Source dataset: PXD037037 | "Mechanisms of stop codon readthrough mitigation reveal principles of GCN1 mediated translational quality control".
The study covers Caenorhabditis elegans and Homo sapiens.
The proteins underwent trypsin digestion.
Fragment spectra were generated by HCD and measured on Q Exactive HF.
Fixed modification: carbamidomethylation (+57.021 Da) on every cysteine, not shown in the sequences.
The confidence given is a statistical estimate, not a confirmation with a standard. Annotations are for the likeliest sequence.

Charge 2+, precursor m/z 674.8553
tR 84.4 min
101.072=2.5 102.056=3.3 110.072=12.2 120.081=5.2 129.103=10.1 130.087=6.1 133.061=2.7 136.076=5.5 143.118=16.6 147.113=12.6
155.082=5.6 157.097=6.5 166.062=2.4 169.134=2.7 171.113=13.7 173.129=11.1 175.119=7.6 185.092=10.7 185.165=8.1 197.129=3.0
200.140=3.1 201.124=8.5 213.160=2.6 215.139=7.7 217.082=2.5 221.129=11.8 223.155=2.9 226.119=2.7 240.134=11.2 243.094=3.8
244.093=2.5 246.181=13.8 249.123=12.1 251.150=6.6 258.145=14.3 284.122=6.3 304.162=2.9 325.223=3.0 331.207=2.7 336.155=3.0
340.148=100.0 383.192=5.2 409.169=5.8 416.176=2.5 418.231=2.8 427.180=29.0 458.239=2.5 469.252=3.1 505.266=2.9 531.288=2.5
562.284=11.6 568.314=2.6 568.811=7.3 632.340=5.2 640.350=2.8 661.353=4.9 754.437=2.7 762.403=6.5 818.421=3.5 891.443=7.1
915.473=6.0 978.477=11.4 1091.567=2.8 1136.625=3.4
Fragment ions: 143.118 = a2, 258.145 = b3, 246.181 = y2, 171.113 = b2, 147.113 = y1, 562.284 = y6, 978.477 = y10, 240.134 = b3-H2O, 129.103 = y1-H2O, 891.443 = y9, 762.403 = y8, 130.087 = y1-NH3, 661.353 = y7, 102.056 = Imm-E, 505.266 = y5, 418.231 = y4, 1091.567 = y11
Leading candidate: GLSLSETVGSGDVK, probability 99%
Elemental formula: C56H97N15O23 | Theoretical neutral mass: 1347.6882 Da | Precursor mass error: +5.8 ppm | Explained intensity: 30% | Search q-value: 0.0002 | Protein: ABC transporter domain-containing protein (pmp-1, Q18597) | Position in protein: 46-59 | Organism: Caenorhabditis elegans | Neutral mass: 1347.696 Da